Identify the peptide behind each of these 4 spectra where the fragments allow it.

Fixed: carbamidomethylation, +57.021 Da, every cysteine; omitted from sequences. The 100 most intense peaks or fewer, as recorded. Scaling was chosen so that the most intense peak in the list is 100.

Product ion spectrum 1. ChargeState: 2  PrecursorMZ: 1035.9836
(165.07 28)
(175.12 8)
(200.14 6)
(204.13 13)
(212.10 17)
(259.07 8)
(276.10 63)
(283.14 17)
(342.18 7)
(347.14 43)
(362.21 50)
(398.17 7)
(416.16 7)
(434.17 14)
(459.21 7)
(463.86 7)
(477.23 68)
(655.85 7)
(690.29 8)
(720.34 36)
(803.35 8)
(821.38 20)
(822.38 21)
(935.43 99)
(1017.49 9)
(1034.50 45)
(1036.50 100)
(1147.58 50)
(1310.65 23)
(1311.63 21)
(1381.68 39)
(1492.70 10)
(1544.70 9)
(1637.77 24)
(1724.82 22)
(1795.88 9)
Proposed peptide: M[Oxidation]QASGAQAYLVNTGWN[Deamidated]GTGK
ID confidence: 99%
Theoretical neutral mass: 2069.9477 Da
Fragment assignments: 204.13 [y2], 212.10 [b2-CH4SO], 259.07 [b2-NH3], 276.10 [b2], 283.14 [b3-CH4SO], 347.14 [b3], 362.21 [y4], 416.16 [b4-H2O], 434.17 [b4], 477.23 [y5], 690.29 [b7], 720.34 [y7], 821.38 [y8], 822.38 [y8 isotope], 935.43 [y9], 1147.58 [y11], 1310.65 [y12], 1381.68 [y13], 1492.70 [y14-NH3], 1637.77 [y16], 1724.82 [y17], 1795.88 [y18]

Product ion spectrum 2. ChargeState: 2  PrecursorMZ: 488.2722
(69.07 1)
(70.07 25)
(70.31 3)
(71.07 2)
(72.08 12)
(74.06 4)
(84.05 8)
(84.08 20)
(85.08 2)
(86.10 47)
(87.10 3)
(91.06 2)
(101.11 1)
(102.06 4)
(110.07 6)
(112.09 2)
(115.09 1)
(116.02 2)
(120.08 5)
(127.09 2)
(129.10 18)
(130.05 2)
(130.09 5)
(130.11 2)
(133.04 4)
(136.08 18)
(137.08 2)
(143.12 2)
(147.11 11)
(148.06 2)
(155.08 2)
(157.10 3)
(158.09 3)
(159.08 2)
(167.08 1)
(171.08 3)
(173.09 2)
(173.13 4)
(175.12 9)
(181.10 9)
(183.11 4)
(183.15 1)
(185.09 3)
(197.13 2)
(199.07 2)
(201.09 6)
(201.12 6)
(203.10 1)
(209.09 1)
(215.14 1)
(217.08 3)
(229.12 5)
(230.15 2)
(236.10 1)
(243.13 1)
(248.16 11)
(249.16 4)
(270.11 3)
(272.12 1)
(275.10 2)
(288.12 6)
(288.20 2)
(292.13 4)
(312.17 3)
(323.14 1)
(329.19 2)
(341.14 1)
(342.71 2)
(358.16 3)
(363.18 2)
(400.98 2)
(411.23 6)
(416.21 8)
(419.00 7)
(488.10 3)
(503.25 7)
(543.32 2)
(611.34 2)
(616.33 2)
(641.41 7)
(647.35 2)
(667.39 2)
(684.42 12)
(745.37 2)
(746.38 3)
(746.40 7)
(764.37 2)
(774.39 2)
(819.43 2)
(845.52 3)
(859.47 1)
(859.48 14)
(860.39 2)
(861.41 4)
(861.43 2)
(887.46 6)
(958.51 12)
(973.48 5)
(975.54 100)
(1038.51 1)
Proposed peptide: no confident match

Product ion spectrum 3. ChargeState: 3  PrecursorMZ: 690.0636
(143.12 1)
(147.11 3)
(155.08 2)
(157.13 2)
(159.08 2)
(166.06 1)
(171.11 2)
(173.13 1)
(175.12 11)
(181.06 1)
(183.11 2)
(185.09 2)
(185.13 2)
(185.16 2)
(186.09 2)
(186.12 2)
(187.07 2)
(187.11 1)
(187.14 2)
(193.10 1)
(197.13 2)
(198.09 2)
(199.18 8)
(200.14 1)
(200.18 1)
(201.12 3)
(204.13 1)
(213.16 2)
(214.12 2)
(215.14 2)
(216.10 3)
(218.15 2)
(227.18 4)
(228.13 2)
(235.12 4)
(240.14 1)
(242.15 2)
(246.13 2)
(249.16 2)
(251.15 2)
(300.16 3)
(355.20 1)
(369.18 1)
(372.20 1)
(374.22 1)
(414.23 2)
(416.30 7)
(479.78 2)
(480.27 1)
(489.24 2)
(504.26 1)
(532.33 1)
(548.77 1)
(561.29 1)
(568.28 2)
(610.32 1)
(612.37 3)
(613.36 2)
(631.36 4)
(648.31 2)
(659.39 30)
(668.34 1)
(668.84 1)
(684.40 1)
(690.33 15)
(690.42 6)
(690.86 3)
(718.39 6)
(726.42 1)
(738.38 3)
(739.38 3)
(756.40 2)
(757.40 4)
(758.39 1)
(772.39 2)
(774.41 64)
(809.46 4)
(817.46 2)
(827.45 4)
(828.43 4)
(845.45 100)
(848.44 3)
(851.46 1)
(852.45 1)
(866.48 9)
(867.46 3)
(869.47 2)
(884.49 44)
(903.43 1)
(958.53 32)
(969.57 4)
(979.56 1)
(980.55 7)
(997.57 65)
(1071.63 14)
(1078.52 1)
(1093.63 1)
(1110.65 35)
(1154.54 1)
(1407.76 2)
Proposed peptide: KIQEINTGILIAN[Deamidated]GADLKR
ID confidence: 99%
Theoretical neutral mass: 2067.1688 Da
Source protein: Bifunctional protein GlmU (glmU, A0A7H8UB14)
Fragment assignments: 143.12 [int(GI-CO)], 157.13 [int(IA-CO)], 159.08 [int(TG)], 171.11 [int(GI)], 175.12 [y1], 185.13 [int(IA)], 187.07 [int(AN[Deamidated])], 198.09 [int(NT-H2O)], 199.18 [int(IL-CO)], 200.14 [y3-NH3++], 200.18 [int(IL-CO) isotope], 216.10 [int(NT)], 227.18 [int(IL)], 228.13 [int(IN)], 242.15 [int(IQ)], 300.16 [int(IAN[Deamidated])], 355.20 [b6-NH3++], 414.23 [b7++], 416.30 [y3], 479.78 [y9++], 612.37 [b5], 659.39 [y6], 684.40 [prec-NH3+++], 726.42 [b6], 756.40 [y7-H2O], 774.41 [y7], 809.46 [b7-H2O], 827.45 [y8-H2O], 845.45 [y8], 866.48 [b8-H2O], 867.46 [b8-NH3], 884.49 [b8], 958.53 [y9], 979.56 [b9-H2O], 980.55 [b9-NH3], 997.57 [b9], 1071.63 [y10], 1093.63 [b10-NH3], 1110.65 [b10]

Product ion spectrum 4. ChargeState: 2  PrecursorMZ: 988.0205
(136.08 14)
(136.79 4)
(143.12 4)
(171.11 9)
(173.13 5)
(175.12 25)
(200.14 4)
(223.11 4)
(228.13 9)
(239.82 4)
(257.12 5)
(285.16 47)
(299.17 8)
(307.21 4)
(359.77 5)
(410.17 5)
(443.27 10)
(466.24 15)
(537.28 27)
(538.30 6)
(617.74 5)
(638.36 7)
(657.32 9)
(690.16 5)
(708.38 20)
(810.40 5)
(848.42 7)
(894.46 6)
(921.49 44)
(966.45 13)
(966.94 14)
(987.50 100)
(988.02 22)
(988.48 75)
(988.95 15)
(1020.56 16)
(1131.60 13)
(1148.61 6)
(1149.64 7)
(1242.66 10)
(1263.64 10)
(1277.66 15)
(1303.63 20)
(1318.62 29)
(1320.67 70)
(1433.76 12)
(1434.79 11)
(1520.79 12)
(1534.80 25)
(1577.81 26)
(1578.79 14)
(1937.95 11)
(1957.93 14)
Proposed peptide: VANLGSLGDQVNVK[Carbamyl]AGYAR
ID confidence: 90%
Theoretical neutral mass: 1974.0283 Da
Source protein: Large ribosomal subunit protein bL9 (rplI, A0A156EB82)
Fragment assignments: 136.08 [Y immonium], 143.12 [a2], 171.11 [b2], 175.12 [y1], 200.14 [int(NL-CO)], 228.13 [int(NL)], 285.16 [b3], 299.17 [int(ANL)], 466.24 [y4], 537.28 [y5], 708.38 [y6], 810.40 [b9-NH3], 894.46 [y17-NH3++], 921.49 [y8], 988.02 [prec++], 1020.56 [y9], 1131.60 [y10-NH3], 1148.61 [y10], 1263.64 [y11], 1303.63 [y12-NH3], 1320.67 [y12], 1433.76 [y13], 1520.79 [y14], 1577.81 [y15]

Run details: The sample was prepared from Enterobacter cloacae. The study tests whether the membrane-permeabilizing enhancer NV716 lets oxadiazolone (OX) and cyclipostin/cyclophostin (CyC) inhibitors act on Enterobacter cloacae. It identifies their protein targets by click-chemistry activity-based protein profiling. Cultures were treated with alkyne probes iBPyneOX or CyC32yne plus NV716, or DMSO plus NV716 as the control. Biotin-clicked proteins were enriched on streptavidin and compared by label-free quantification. The proteins were cleaved with trypsin. Spectra were acquired on Q Exactive Plus. Fragment peaks have been charge-reduced to 1+ wherever their charge could be determined.